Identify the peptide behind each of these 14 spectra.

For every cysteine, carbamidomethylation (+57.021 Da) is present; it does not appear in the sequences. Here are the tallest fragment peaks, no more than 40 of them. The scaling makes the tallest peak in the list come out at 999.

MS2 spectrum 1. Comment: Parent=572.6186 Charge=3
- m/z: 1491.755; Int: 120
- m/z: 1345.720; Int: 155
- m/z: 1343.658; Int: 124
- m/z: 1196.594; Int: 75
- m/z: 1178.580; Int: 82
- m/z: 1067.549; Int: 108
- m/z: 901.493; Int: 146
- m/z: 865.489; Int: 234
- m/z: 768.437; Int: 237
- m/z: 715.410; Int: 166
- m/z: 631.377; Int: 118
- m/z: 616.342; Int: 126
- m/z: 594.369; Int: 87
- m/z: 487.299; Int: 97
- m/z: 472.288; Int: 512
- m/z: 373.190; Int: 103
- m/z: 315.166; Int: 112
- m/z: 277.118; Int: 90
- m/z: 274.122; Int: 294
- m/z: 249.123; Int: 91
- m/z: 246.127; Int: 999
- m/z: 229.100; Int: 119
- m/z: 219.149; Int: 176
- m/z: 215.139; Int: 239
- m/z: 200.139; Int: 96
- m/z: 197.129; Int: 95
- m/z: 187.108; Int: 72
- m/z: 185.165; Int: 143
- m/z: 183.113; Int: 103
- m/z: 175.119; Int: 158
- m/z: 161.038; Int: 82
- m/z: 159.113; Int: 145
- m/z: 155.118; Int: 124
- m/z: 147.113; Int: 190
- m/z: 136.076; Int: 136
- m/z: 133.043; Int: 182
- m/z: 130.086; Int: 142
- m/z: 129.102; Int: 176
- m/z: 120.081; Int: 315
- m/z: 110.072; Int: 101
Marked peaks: y1 +K at 147.11 | y7 at 631.38 | y8 +H at 768.44 | y9 +P at 865.49 | y11 +DS at 1067.55 | y12 +E at 1196.59 | y13 +F at 1343.66 | b2 +CL at 274.12 | b3 +V at 373.19 | y1-18 at 129.10 | y1-17 at 130.09 | y12-18 at 1178.58 | a1 at 133.04 | a2 at 246.13 | internal-FE-28 at 249.12 | internal-FE at 277.12 | imm. H at 110.07 | imm. F at 120.08
Leading candidate: CLVFEDSPHGVTAGVK
Match confidence: 99%
Chemical formula: C75H118N20O24S
Source protein: Probable pseudouridine-5'-phosphatase (LOC118262816, A0A2H1VEM3)
Protein positions: 190-205

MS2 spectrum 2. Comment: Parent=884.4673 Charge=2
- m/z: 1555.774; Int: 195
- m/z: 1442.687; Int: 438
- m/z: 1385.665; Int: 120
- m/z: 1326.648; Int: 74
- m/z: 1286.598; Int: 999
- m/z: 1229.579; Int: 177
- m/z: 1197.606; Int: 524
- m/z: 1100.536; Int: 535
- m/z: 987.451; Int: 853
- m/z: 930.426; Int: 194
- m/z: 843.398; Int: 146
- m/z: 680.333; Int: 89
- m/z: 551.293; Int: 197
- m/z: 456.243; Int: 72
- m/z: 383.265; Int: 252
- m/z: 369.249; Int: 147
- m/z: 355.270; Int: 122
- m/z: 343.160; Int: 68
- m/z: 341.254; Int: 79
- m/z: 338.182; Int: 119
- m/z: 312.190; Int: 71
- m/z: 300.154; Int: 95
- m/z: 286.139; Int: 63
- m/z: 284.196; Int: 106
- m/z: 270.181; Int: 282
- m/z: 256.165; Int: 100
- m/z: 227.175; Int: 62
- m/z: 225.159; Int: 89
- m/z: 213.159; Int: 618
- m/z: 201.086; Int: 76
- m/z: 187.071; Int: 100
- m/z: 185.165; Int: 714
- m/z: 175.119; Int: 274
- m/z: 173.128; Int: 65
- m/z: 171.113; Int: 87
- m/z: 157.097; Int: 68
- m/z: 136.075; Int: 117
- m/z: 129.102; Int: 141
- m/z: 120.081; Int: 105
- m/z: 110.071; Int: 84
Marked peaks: y1 +R at 175.12 | y2 +Y at 338.18 | y4 +NV at 551.29 | y5 +E at 680.33 | y6 +Y at 843.40 | y7 +S at 930.43 | y8 +G at 987.45 | y9 +L at 1100.54 | y10 +E at 1229.58 | y11 +G at 1286.60 | y12 +V at 1385.67 | y13 +G at 1442.69 | y14 +L at 1555.77 | b2 +VI at 213.16 | b4 +LG at 383.27 | a2 at 185.17 | a4 at 355.27 | internal-GV-28 at 129.10 | internal-GV at 157.10 | internal-LG at 171.11 | internal-GE at 187.07 | internal-IL at 227.18 | internal-LGV at 270.18 | internal-ILG at 284.20 | internal-VGE at 286.14 | internal-GEL at 300.15 | internal-ENV at 343.16 | imm. Y at 136.08
Leading candidate: VILGVGELGSYENVYR
Match confidence: 99%
Chemical formula: C80H126N20O25

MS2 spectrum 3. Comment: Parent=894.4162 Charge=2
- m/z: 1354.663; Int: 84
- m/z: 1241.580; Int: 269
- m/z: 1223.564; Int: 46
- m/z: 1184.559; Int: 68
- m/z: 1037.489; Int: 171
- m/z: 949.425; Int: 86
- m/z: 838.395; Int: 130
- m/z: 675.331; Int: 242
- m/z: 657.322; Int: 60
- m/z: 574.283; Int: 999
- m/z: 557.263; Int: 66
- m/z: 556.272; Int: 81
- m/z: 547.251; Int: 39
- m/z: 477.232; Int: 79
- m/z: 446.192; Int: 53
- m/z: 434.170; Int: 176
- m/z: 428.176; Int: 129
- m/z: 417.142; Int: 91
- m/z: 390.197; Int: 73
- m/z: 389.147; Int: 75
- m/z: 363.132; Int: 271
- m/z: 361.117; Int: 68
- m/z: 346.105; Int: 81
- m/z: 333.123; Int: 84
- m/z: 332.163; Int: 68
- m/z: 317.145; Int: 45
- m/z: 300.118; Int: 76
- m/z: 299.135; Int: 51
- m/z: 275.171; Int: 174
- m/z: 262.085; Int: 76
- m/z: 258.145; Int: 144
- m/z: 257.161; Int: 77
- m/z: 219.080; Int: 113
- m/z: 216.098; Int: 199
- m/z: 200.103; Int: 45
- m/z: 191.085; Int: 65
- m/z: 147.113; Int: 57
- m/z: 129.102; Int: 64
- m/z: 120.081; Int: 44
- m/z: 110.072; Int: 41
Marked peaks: y1 +K at 147.11 | y2 +Q at 275.17 | y3 +D at 390.20 | y4 +S at 477.23 | y5 +P at 574.28 | y6 +T at 675.33 | y7 +Y at 838.40 | y9 +AQ at 1037.49 | y10 +F at 1184.56 | y11 +G at 1241.58 | y12 +L at 1354.66 | b2 +TN at 216.10 | b3 +M(ox) at 363.13 | b4 +A at 434.17 | b5 +L at 547.25 | y1-18 at 129.10 | y2-18 at 257.16 | y2-17 at 258.15 | y5-18 at 556.27 | y6-18 at 657.32 | y8-17 at 949.43 | y11-18 at 1223.56 | b3-64 at 299.14 | b3-17 at 346.11 | b4-17 at 417.14 | internal-M(ox)A-28 at 191.09 | internal-AQ at 200.10 | internal-M(ox)A at 219.08 | internal-NM(ox) at 262.09 | internal-PSD at 300.12 | internal-M(ox)AL at 332.16 | internal-NM(ox)A at 333.12 | internal-PSDQ at 428.18 | imm. F at 120.08
Leading candidate: TNM(ox)ALGFAQYTPSDQK
Match confidence: 99%
Chemical formula: C77H118N20O27S

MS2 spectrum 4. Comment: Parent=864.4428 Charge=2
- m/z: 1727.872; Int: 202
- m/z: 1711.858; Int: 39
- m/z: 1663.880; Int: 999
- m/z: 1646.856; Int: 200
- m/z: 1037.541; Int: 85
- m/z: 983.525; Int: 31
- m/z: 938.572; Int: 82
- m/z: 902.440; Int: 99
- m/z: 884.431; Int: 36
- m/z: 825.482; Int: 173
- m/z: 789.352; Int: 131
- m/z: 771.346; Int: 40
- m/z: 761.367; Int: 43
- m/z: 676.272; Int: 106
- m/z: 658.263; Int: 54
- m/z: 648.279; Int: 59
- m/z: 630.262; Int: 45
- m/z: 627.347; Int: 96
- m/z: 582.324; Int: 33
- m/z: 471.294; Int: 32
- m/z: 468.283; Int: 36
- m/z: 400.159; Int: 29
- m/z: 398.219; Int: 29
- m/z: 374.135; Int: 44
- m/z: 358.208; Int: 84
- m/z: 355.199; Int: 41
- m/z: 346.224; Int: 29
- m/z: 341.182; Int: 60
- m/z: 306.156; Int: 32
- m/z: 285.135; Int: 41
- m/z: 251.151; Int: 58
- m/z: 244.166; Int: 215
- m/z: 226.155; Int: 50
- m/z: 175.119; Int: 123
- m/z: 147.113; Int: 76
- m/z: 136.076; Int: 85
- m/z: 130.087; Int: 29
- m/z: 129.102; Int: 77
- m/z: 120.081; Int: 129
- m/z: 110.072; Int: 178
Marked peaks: y1 +R at 175.12 | b5 at 627.35 | b8 +ENL at 983.53 | y8-64 at 1037.54 | precursor at 1727.87 | imm. F at 120.08 | imm. Y at 136.08
Leading candidate: RLELDENLLM(ox)YFR
Match confidence: 90%
Chemical formula: C77H122N20O23S

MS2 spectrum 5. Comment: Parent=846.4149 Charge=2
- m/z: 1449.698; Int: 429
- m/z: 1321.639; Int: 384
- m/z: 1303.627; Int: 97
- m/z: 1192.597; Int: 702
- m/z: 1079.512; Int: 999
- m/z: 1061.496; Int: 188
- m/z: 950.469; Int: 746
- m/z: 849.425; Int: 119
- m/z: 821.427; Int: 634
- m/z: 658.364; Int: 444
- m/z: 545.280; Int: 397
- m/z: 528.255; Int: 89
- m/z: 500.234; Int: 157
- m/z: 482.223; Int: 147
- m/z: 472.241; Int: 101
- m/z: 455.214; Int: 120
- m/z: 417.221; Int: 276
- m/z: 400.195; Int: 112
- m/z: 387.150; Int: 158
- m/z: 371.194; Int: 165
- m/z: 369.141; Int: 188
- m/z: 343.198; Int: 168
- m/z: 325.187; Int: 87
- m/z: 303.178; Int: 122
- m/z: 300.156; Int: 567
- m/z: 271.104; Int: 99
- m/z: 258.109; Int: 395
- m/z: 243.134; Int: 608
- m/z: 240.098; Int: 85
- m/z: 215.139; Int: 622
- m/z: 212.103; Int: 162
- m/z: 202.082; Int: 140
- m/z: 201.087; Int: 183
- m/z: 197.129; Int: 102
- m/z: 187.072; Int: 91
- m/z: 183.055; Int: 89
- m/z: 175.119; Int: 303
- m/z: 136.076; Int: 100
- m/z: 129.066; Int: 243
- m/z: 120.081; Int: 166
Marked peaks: y1 +R at 175.12 | y2 +Q at 303.18 | y3 +N at 417.22 | y4 +Q at 545.28 | y5 +L at 658.36 | y6 +Y at 821.43 | y7 +E at 950.47 | y8 +E at 1079.51 | y9 +L at 1192.60 | y10 +E at 1321.64 | y12 +GA at 1449.70 | b2 +LE at 243.13 | b3 +G at 300.16 | b4 +A at 371.19 | b5 +E at 500.23 | y3-17 at 400.20 | y4-17 at 528.26 | y8-18 at 1061.50 | y10-18 at 1303.63 | b5-18 at 482.22 | a2 at 215.14 | a4 at 343.20 | a5 at 472.24 | internal-GA at 129.07 | internal-EG at 187.07 | internal-AE at 201.09 | internal-EGA-18 at 240.10 | internal-EGA at 258.11 | internal-EGAE at 387.15 | imm. Y at 136.08
Leading candidate: LEGAELEEYLQNQR
Match confidence: 99%
Chemical formula: C72H114N20O27

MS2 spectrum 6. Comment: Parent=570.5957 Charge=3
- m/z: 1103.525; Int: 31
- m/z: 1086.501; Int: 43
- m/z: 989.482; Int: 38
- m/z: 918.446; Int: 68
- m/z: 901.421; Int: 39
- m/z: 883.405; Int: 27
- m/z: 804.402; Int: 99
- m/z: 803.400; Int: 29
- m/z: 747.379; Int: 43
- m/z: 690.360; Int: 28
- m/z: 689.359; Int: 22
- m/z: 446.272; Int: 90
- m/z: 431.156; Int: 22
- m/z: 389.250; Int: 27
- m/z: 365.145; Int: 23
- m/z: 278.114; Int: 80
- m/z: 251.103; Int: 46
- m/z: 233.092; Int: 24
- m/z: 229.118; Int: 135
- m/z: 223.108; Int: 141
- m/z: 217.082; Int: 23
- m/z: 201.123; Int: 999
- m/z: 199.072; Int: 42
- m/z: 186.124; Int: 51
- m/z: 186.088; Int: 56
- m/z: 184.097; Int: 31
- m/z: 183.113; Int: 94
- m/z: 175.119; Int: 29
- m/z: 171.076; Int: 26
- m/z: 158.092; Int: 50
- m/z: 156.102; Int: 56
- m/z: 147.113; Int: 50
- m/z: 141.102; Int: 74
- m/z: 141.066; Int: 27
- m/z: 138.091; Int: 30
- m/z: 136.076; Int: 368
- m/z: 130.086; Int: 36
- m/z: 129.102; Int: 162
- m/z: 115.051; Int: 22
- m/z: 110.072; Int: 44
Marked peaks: y1 +K at 147.11 | y4 +GGK at 389.25 | y5 +G at 446.27 | y8 +GGE at 689.36 | y10 +GG at 803.40 | b2 +DL at 229.12 | y1-18 at 129.10 | y1-17 at 130.09 | a2 at 201.12 | internal-GG at 115.05 | internal-NA-28 at 158.09 | internal-NA at 186.09 | internal-GK at 186.12 | internal-ES-18 at 199.07 | internal-ES at 217.08 | internal-SY-28 at 223.11 | internal-SY-18 at 233.09 | internal-SY at 251.10 | internal-YN at 278.11 | internal-SYN at 365.15 | imm. Y at 136.08
Leading candidate: DLESYNANGGGGEGGGKK
Match confidence: 90%
Chemical formula: C69H108N22O29

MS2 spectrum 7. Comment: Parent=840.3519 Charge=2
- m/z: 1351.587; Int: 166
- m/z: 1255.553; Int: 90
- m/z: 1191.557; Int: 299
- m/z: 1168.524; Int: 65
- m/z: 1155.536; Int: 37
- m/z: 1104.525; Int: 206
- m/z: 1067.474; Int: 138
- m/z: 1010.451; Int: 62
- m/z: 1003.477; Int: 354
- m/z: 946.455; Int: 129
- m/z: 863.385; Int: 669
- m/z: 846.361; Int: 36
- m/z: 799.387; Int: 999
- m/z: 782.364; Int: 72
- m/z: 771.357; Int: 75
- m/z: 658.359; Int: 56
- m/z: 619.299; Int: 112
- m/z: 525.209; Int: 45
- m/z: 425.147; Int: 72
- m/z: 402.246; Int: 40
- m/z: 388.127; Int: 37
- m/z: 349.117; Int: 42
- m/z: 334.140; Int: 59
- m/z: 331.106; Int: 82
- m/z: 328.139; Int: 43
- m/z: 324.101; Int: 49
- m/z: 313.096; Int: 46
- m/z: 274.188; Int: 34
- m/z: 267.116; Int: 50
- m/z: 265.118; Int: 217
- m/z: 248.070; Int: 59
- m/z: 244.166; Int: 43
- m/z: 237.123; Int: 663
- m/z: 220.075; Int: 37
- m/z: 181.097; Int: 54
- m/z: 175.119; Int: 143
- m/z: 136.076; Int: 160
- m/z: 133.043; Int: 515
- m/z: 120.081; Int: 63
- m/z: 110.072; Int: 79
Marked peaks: y1 +R at 175.12 | y2 +V at 274.19 | y3 +Q at 402.25 | y5 +GC at 619.30 | y7 +PM(ox) at 863.39 | y8 +F at 1010.45 | y9 +G at 1067.47 | y10 +T at 1168.52 | y11 +S at 1255.55 | b2 +TY at 265.12 | b3 +C at 425.15 | y7-64 at 799.39 | y7-17 at 846.36 | y8-64 at 946.46 | y9-64 at 1003.48 | y10-64 at 1104.53 | y11-64 at 1191.56 | y12-64 at 1351.59 | a2 at 237.12 | internal-CS-28 at 220.08 | internal-CS at 248.07 | internal-YC at 324.10 | internal-CST-18 at 331.11 | internal-CST at 349.12 | imm. F at 120.08 | imm. C(cam) at 133.04 | imm. Y at 136.08
Leading candidate: TYCSTGFPM(ox)GCQVR
Match confidence: 99%
Chemical formula: C69H106N20O23S3

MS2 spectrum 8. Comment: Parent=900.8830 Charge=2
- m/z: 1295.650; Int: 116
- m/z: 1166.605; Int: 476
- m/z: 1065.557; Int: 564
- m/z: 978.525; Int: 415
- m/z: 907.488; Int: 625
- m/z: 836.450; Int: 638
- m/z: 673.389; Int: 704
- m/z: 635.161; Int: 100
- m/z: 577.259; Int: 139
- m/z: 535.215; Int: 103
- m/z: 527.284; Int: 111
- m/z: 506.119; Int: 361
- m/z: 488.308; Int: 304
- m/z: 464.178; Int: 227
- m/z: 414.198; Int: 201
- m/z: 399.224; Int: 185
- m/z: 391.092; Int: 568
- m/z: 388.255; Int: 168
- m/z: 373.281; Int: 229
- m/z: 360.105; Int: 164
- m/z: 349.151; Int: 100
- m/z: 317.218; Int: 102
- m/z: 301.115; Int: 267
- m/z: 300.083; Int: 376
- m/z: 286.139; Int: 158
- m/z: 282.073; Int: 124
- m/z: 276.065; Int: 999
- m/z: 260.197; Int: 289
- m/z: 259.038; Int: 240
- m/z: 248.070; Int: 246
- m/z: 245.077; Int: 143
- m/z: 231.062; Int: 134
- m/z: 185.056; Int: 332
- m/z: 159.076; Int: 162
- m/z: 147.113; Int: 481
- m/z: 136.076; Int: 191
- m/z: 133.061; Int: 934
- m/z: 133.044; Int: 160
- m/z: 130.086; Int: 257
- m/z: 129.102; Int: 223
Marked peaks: y1 +K at 147.11 | y2 +I at 260.20 | y3 +L at 373.28 | y4 +D at 488.31 | y6 +GQ at 673.39 | y7 +Y at 836.45 | y8 +A at 907.49 | y9 +A at 978.53 | y10 +S at 1065.56 | y11 +T at 1166.61 | y12 +E at 1295.65 | b2 +DC at 276.07 | b3 +D at 391.09 | b4 +D at 506.12 | b5 +E at 635.16 | y1-18 at 129.10 | y1-17 at 130.09 | a2 at 248.07 | internal-SA at 159.08 | internal-DD at 231.06 | internal-DE at 245.08 | internal-GQD at 301.12 | internal-YGQ at 349.15 | internal-DDE at 360.11 | internal-GQDL at 414.20 | internal-YGQD at 464.18 | imm. C(cam) at 133.04 | imm. Y at 136.08
Leading candidate: DCDDETSAAYGQDLIK
Match confidence: 99%
Chemical formula: C73H113N19O32S
Source protein: Elongator complex protein 4 (LOC118263920, A0A9R0CX06)
Protein positions: 219-234

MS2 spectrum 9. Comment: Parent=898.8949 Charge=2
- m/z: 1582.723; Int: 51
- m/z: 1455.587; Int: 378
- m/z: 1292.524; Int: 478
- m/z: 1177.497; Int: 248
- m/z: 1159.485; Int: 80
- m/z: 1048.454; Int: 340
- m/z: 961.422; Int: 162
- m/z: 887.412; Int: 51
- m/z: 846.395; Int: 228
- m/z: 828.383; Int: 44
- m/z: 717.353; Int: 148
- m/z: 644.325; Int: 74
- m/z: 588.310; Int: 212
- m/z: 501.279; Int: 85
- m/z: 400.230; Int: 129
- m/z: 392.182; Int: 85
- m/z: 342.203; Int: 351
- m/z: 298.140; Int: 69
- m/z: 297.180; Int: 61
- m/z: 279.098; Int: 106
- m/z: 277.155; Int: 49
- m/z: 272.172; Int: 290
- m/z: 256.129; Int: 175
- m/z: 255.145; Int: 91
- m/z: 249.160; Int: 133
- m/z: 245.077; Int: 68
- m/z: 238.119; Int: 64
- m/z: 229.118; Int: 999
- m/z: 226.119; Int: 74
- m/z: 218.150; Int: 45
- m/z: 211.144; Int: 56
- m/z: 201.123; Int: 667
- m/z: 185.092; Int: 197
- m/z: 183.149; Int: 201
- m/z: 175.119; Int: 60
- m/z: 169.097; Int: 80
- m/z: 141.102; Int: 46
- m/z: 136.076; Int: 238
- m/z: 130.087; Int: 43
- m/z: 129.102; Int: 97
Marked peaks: y1 +R at 175.12 | y2 +P at 272.17 | y4 +GA at 400.23 | y5 +T at 501.28 | y6 +S at 588.31 | y7 +E at 717.35 | y8 +E at 846.40 | y9 +D at 961.42 | y10 +S at 1048.45 | y11 +E at 1177.50 | y12 +D at 1292.52 | y13 +Y at 1455.59 | b2 +DL at 229.12 | b3 +L at 342.20 | y2-17 at 255.15 | y8-18 at 828.38 | y11-18 at 1159.49 | a2 at 201.12 | internal-AP-28 at 141.10 | internal-AP at 169.10 | internal-GAP at 226.12 | internal-DE at 245.08 | internal-LY-28 at 249.16 | internal-LY at 277.16 | internal-YD at 279.10 | internal-LYD at 392.18 | imm. Y at 136.08
Leading candidate: DLLYDESDEESTGAPR
Match confidence: 99%
Chemical formula: C74H113N19O33

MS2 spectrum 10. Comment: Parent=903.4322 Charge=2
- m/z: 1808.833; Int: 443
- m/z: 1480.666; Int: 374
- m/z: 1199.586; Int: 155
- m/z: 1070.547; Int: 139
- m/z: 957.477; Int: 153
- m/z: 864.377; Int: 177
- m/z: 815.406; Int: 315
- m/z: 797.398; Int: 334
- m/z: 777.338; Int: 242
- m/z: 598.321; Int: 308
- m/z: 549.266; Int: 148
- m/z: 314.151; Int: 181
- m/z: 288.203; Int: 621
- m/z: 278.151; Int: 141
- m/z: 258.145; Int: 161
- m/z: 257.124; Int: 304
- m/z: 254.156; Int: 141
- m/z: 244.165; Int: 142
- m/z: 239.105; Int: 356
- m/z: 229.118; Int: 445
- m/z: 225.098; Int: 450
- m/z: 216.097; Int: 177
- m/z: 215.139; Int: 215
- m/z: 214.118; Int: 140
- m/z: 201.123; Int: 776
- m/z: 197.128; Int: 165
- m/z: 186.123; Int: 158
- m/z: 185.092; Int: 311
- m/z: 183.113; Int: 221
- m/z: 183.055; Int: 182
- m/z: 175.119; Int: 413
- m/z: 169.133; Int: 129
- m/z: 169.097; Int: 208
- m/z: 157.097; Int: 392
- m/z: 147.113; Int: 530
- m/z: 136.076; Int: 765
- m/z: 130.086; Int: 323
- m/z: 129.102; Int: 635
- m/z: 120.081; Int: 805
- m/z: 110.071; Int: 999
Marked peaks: y1 +K at 147.11 | y2 +M at 278.15 | y5 +GDV at 549.27 | y9 at 957.48 | y10 +L at 1070.55 | y11 +E at 1199.59 | b2 +SP at 185.09 | y1-18 at 129.10 | y1-17 at 130.09 | b3-18 at 314.15 | a2 at 157.10 | imm. H at 110.07 | imm. F at 120.08
Leading candidate: SPFGSMELTGHLGDVMK
Match confidence: 90%
Chemical formula: C78H124N20O25S2

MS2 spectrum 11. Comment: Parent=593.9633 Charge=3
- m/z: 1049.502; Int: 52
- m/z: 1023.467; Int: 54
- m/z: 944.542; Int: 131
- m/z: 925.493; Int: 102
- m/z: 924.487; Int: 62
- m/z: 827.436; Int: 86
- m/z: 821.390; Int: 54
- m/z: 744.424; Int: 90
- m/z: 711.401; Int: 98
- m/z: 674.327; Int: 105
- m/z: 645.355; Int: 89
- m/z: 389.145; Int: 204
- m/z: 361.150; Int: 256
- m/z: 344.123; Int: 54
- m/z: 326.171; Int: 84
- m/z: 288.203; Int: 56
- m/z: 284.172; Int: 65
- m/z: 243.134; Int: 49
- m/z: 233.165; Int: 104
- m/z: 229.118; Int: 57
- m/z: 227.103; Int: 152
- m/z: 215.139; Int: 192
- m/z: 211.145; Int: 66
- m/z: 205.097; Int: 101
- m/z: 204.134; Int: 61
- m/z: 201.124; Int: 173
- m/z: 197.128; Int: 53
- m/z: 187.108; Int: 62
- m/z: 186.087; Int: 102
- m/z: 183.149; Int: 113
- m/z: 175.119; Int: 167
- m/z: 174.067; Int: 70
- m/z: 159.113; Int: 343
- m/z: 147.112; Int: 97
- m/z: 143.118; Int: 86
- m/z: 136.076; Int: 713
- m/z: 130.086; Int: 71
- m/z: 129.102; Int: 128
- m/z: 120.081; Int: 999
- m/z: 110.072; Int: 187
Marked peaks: y1 +K at 147.11 | y2 +G at 204.13 | y6 at 674.33 | y7 +F at 821.39 | y9 +EV at 1049.50 | b2 +SV at 187.11 | y1-18 at 129.10 | y1-17 at 130.09 | a2 at 159.11 | imm. H at 110.07 | imm. F at 120.08
Leading candidate: SVM(ox)GQVLEVFHDAFGK
Match confidence: 90%
Chemical formula: C80H122N20O24S

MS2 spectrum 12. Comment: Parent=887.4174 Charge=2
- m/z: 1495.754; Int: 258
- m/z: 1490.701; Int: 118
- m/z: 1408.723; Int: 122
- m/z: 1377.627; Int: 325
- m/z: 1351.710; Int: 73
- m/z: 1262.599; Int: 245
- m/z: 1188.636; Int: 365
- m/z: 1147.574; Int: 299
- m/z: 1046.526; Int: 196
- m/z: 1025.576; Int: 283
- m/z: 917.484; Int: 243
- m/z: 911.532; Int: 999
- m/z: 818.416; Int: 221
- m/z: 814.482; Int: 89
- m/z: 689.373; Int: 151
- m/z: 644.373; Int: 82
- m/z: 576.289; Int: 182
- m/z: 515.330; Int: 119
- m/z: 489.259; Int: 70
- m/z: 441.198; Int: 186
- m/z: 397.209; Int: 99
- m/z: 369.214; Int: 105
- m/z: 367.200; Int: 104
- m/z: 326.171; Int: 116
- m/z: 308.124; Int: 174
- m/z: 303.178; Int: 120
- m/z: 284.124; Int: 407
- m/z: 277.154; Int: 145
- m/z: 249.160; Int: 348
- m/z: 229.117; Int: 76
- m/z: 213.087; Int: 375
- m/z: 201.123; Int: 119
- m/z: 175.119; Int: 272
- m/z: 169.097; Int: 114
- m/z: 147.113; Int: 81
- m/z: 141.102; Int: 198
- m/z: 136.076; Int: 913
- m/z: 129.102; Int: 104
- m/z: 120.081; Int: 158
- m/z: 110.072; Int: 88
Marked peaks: y1 +R at 175.12 | y3 +GA at 303.18 | y4 +W at 489.26 | y5 +S at 576.29 | y6 +I at 689.37 | y7 +E at 818.42 | y8 +V at 917.48 | y9 +E at 1046.53 | y10 +T at 1147.57 | y11 +D at 1262.60 | y12 +D at 1377.63 | y13 +L at 1490.70 | b2 +AP at 169.10 | b3 +D at 284.12 | b4 +L at 397.21 | a2 at 141.10 | a4 at 369.21 | internal-PDL at 326.17 | internal-PDLD at 441.20
Leading candidate: APDLDDTEVEISWGAR
Match confidence: 99%
Chemical formula: C76H116N20O29

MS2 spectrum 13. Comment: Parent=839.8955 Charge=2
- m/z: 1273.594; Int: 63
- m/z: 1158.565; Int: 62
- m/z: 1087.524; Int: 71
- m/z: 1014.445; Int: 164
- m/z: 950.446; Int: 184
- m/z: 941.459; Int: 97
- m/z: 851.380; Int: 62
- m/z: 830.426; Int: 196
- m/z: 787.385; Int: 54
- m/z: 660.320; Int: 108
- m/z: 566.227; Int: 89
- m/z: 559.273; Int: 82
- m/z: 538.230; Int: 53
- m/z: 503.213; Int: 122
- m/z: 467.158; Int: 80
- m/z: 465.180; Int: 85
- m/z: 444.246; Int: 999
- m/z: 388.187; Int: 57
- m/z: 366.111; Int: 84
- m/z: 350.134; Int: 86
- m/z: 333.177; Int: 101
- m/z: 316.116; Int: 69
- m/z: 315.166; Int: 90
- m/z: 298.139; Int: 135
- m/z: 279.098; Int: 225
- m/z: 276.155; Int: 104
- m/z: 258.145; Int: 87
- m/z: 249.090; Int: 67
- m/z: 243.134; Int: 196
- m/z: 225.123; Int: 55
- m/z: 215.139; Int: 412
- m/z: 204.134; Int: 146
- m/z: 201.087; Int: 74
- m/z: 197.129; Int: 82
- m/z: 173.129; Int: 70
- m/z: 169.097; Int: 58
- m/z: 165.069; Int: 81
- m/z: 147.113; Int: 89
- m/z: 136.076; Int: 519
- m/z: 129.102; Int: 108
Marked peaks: y1 +K at 147.11 | y2 +E at 276.16 | y4 +PA at 444.25 | y5 +D at 559.27 | y6 +T at 660.32 | y8 +GL at 830.43 | y10 +EQ at 1087.52 | y11 +A at 1158.57 | y12 +D at 1273.59 | b2 +EL at 243.13 | y1-18 at 129.10 | y2-18 at 258.15 | y9-17 at 941.46 | b2-18 at 225.12 | b3-18 at 388.19 | b4-18 at 503.21 | a2 at 215.14 | internal-PA at 169.10 | internal-AE at 201.09 | internal-YD at 279.10 | internal-PAE at 298.14 | internal-DAE at 316.12 | internal-YDA at 350.13 | imm. Y at 136.08
Leading candidate: ELYDAEQGLTDPAEK
Match confidence: 99%
Chemical formula: C72H111N17O29

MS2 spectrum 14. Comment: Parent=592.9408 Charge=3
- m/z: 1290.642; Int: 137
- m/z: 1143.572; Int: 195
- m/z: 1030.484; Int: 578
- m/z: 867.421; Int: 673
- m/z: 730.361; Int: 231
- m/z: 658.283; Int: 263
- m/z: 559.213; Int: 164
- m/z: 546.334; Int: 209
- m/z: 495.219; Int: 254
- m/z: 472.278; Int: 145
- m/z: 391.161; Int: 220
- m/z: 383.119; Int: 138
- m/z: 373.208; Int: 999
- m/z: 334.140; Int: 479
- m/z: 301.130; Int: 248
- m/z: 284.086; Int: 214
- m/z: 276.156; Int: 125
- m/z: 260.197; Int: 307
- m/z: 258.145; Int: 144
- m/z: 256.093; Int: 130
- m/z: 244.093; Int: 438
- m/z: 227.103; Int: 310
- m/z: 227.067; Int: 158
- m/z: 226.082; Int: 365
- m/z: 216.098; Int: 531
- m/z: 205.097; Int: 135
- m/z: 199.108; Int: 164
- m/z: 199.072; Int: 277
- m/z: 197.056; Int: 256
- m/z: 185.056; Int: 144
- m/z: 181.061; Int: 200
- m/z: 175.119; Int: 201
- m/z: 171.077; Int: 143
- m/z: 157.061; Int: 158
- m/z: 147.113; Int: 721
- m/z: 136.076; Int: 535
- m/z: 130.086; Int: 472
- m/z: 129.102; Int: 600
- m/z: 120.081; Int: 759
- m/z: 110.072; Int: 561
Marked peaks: y1 +K at 147.11 | y2 +E at 276.16 | y3 +P at 373.21 | y4 +V at 472.28 | y6 +EE at 730.36 | y7 +H at 867.42 | y8 +Y at 1030.48 | y9 +I at 1143.57 | y10 +F at 1290.64 | b2 +NE at 244.09 | y1-18 at 129.10 | y1-17 at 130.09 | y2-18 at 258.15 | b2-18 at 226.08 | b2-17 at 227.07 | a2 at 216.10 | internal-PE-28 at 199.11 | internal-PE at 227.10 | internal-YH at 301.13 | internal-NEF at 391.16 | internal-HEEV at 495.22 | internal-YHEE at 559.21 | imm. H at 110.07 | imm. F at 120.08 | imm. Y at 136.08
Leading candidate: NENEFIYHEEVPEK
Match confidence: 99%
Chemical formula: C79H113N19O28

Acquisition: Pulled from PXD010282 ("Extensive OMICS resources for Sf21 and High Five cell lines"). Species listed for the study: Spodoptera frugiperda and Trichoplusia ni. Proteins were proteolysed with trypsin. Fragment m/z values are singly charged equivalents where a charge could be assigned, and as recorded otherwise.